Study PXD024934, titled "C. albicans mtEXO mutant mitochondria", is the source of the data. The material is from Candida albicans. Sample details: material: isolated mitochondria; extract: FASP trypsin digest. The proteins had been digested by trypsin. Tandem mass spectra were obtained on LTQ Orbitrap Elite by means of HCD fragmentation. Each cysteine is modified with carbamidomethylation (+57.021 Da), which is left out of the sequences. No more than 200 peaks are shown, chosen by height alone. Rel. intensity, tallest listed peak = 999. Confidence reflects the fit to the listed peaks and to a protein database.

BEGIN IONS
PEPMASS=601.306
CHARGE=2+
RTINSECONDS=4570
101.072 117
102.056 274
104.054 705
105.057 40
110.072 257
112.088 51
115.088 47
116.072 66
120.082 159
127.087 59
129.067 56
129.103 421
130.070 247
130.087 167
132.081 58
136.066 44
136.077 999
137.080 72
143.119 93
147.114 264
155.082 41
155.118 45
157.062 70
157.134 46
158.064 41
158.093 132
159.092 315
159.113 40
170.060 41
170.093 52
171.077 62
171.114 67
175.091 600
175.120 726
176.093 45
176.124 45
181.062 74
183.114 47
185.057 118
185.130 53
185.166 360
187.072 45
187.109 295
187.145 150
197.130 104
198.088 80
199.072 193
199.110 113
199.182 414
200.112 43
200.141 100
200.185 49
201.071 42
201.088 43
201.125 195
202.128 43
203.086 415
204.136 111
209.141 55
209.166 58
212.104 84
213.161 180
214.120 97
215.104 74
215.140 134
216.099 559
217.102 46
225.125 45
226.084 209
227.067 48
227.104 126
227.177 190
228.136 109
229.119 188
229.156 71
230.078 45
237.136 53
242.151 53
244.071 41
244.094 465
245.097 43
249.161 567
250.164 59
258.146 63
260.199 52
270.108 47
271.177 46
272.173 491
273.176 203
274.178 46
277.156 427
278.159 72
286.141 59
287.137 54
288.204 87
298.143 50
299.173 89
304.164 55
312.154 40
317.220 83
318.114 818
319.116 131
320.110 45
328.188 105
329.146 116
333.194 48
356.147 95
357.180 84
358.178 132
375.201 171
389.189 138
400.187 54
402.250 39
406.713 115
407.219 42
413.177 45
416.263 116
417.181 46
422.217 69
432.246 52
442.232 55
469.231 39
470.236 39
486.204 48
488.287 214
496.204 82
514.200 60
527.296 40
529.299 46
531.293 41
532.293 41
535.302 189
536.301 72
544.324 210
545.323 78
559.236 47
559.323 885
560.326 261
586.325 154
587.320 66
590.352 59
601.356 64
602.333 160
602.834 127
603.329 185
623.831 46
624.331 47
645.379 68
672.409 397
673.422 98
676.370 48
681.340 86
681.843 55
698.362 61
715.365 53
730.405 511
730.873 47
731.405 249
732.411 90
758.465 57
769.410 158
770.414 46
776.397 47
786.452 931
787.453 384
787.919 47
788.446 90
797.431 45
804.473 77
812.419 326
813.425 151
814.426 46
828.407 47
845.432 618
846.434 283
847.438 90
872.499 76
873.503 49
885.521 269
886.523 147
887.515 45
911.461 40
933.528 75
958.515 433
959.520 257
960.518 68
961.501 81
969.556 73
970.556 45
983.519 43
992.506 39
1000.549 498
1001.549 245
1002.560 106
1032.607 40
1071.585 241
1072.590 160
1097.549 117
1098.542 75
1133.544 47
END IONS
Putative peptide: NELDWQQIR
Est. probability: 0.99
Modified residues: none
Chemical formula: C52H80N16O17
Monoisotopic mass: 1200.5887 Da
Matched intensity: 21%
Cleavages seen: 7 of 8
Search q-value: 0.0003
Protein's organism: Candida albicans
Residues the ladder does not order: N1-E2
Assigned peaks: y1 at 175.120 | y2 at 288.204 | y3 at 416.263 | y4 at 544.324 | y5 at 730.405 | y6 at 845.432 | y7 at 958.515 | b2 at 244.094 | b3 at 357.180 | y1-NH3 at 158.093 | y2-NH3 at 271.177 | y4-NH3 at 527.296 | y6-NH3 at 828.407 | b2-H2O at 226.084 | b2-NH3 at 227.067 | a2 at 216.099 | imm(Q) at 101.072 | imm(E) at 102.056 | imm(R-NH3) at 112.088 | imm(W) at 159.092 | y1+i at 176.124 | a2+i at 217.102 | b2+i at 245.097 | y4+i at 545.323 | y5+i at 731.405 | y5+2i at 732.411 | y6+i at 846.434 | y6+2i at 847.438 | y7+i at 959.520 | y7+2i at 960.518
Probably co-isolated: MADVNIALAER [z=2] - b2 at 203.086 | y2 at 304.164 | b3 at 318.114 | y3 at 375.201 | b4 at 417.181 | y4 at 488.287 | y5 at 559.323 | y6 at 672.409 | y7 at 786.452 | y8 at 885.521 | y9 at 1000.549 | y10 at 1071.585